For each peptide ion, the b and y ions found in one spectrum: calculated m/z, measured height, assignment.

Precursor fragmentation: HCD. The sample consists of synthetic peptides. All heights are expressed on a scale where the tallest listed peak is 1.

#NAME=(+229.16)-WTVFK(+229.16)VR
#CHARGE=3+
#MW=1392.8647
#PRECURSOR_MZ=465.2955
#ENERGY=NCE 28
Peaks
175.119/1.00 = y1
274.187/0.05 = y2
316.226/0.02 = y3²⁺
389.760/0.05 = y4²⁺
416.250/0.10 = b1
439.295/0.05 = y5²⁺
489.819/0.26 = y6²⁺
517.297/0.22 = b2
560.850/0.90 = b5²⁺
610.384/0.89 = b6²⁺
616.366/0.15 = b3
978.630/0.02 = y6
//

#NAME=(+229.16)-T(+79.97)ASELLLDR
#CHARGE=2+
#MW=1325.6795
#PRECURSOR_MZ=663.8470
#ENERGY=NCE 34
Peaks
175.119/1.00 = y1
290.146/0.07 = y2
403.230/0.07 = y3
411.184/0.20 = b1
482.221/0.03 = b2
516.314/0.08 = y4
629.398/0.22 = y5
698.296/0.07 = b4
758.441/0.05 = y6
811.380/0.14 = b5
845.473/0.11 = y7
916.510/0.28 = y8
924.464/0.10 = b6
1152.575/0.09 = b8
//

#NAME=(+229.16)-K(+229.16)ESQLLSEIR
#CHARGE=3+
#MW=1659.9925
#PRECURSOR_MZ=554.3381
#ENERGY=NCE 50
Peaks
175.119/1.00 = y1
288.203/0.86 = y2
294.218/0.07 = b1²⁺
358.739/0.23 = b2²⁺
402.255/0.30 = b3²⁺
417.246/0.04 = y3
466.284/0.89 = b4²⁺
504.278/0.12 = y4
522.826/0.29 = b5²⁺
579.368/0.07 = b6²⁺
587.428/0.05 = b1
617.362/0.13 = y5
622.884/0.02 = b7²⁺
716.471/0.05 = b2
730.446/0.08 = y6
803.503/0.06 = b3
858.504/0.05 = y7
931.561/0.11 = b4
945.536/0.09 = y8
1044.645/0.03 = b5
1074.579/0.05 = y9
//

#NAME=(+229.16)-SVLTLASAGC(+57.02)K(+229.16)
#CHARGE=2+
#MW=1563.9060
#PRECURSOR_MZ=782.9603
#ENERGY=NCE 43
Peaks
317.202/1.00 = b1
376.276/0.30 = y1
416.271/0.83 = b2
529.355/0.59 = b3
536.306/0.15 = y2
593.328/0.34 = y3
630.402/0.55 = b4
664.365/0.18 = y4
743.486/0.23 = b5
751.397/0.26 = y5
814.524/0.17 = b6
822.434/0.21 = y6
901.556/0.07 = b7
935.518/0.11 = y7
972.593/0.02 = b8
1029.614/0.02 = b9
1036.566/0.10 = y8
1149.650/0.05 = y9
1248.718/0.02 = y10
//

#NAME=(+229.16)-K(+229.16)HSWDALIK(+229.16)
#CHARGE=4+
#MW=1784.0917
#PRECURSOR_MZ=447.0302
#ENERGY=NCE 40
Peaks
242.167/0.01 = b2³⁺
271.178/0.01 = b3³⁺
294.218/0.05 = b1²⁺
333.204/0.02 = b4³⁺
362.747/0.15 = b2²⁺
371.547/0.07 = b5³⁺
376.276/0.57 = y1
406.263/0.18 = b3²⁺
489.360/0.41 = y2
499.303/0.04 = b4²⁺
556.816/1.00 = b5²⁺
587.428/0.04 = b1
592.335/0.16 = b6²⁺
602.444/0.05 = y3
673.481/0.01 = y4
//

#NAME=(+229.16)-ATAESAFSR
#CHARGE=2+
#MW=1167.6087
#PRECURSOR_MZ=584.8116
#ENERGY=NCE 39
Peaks
175.119/1.00 = y1
262.151/0.14 = y2
301.207/0.52 = b1
402.255/0.24 = b2
409.219/0.05 = y3
473.292/0.24 = b3
480.257/0.10 = y4
567.289/0.52 = y5
602.335/0.43 = b4
689.367/0.43 = b5
696.331/0.05 = y6
760.404/0.57 = b6
767.368/0.14 = y7
868.416/0.24 = y8
907.472/0.14 = b7
994.504/0.14 = b8
//

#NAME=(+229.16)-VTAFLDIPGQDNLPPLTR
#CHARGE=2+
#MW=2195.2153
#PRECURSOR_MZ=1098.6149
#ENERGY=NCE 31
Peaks
175.119/0.11 = y1
329.239/0.29 = b1
430.286/0.18 = b2
501.323/0.21 = b3
583.356/0.36 = y5
648.392/0.29 = b4
696.440/0.04 = y6
761.476/0.21 = b5
810.483/0.32 = y7
876.503/1.00 = b6
925.510/0.04 = y8
989.587/0.68 = b7
1110.590/0.07 = y10
1207.643/0.82 = y11
1320.727/0.50 = y12
1386.747/0.11 = b11
1435.754/0.14 = y13
1500.790/0.04 = b12
1548.838/0.11 = y14
1613.874/0.11 = b13
1695.906/0.07 = y15
1766.944/0.04 = y16
1867.991/0.07 = y17
//

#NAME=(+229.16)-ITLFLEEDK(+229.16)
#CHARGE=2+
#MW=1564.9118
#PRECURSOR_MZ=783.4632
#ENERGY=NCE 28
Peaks
343.254/0.70 = b1
376.276/1.00 = y1
444.302/0.38 = b2
491.303/0.23 = y2
557.386/0.41 = b3
620.345/0.25 = y3
704.454/0.37 = b4
749.388/0.29 = y4
817.539/0.21 = b5
862.472/0.28 = y5
946.581/0.16 = b6
1009.540/0.29 = y6
1075.624/0.09 = b7
1122.624/0.13 = y7
1190.651/0.29 = b8
1223.672/0.36 = y8
//

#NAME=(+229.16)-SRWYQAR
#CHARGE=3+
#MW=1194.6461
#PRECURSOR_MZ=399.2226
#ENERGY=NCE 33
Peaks
175.119/0.71 = y1
237.155/0.54 = b2²⁺
246.156/0.49 = y2
317.202/0.16 = b1
374.215/1.00 = y3
411.727/0.24 = b4²⁺
473.303/0.07 = b2
475.756/0.74 = b5²⁺
511.274/0.46 = b6²⁺
537.278/0.83 = y4
723.357/0.45 = y5
//

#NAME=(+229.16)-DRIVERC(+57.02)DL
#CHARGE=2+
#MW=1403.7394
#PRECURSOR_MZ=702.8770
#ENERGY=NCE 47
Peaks
132.102/0.19 = y1
247.129/0.15 = y2
345.197/1.00 = b1
407.159/0.19 = y3
421.750/0.34 = b5²⁺
499.801/0.35 = b6²⁺
501.298/0.40 = b2
530.782/0.10 = y8²⁺
563.261/0.53 = y4
579.816/0.19 = b7²⁺
614.382/0.12 = b3
637.330/0.25 = b8²⁺
692.303/0.13 = y5
713.451/0.09 = b4
791.372/0.46 = y6
842.493/0.49 = b5
904.456/0.24 = y7
//

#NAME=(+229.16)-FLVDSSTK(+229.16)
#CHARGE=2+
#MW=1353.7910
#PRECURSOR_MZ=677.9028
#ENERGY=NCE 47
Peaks
376.276/0.23 = y1
377.239/1.00 = b1
477.323/0.13 = y2
490.323/0.45 = b2
564.355/0.08 = y3
589.391/0.11 = b3
651.387/0.19 = y4
704.418/0.24 = b4
766.414/0.09 = y5
791.450/0.04 = b5
865.483/0.04 = y6
878.482/0.02 = b6
978.567/0.03 = y7
//